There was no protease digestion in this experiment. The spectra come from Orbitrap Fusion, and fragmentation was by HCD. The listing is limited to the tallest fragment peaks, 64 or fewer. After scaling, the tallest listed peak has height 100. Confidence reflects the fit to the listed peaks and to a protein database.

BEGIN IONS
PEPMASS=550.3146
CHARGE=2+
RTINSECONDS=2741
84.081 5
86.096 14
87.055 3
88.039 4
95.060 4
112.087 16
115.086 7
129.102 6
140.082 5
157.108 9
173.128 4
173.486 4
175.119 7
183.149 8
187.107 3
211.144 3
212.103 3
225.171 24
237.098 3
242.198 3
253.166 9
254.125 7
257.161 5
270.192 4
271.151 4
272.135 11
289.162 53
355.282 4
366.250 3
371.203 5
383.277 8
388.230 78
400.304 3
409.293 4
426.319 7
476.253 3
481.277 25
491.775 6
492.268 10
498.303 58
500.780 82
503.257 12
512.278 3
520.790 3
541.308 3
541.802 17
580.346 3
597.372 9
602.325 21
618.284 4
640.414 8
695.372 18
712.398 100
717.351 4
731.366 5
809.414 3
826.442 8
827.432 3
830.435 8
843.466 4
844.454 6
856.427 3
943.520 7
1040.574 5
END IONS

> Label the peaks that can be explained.
y(3) +NRV at 388.23, y(4) +D at 503.26, y(5) +V at 602.33, y(6) +D at 717.35, y(7) +L at 830.44, y(8) +L at 943.52, b(2) +RL at 270.19, b(3) +L at 383.28, b(4) +D at 498.30, b(5) +V at 597.37, b(6) +D at 712.40, b(7) +N at 826.44, b(8)^2 +R at 491.78, y(2)-NH3 at 257.16, y(3)-NH3 at 371.20, b(2)-NH3 at 253.17, b(3)-NH3 at 366.25, b(4)-NH3 at 481.28, b(5)-NH3 at 580.35, b(6)-NH3 at 695.37, b(7)-NH3 at 809.41, a(2) at 242.20, a(3) at 355.28, prec-H2O^2 at 541.31, prec-NH3^2 at 541.80, int. NR at 271.15, immonium L/I at 86.10, immonium N at 87.06, immonium D at 88.04, immonium R-NH3 at 112.09

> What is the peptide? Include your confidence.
{"RLLDVDNRV": 0.99}

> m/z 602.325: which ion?
m/z 602.325 represents y(5), namely the last 5 residues (VDNRV), charge 1+.

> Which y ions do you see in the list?
y3, y4, y5, y6, y7 and y8.

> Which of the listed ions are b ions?
b2, b3, b4, b5, b6, b7 and b8.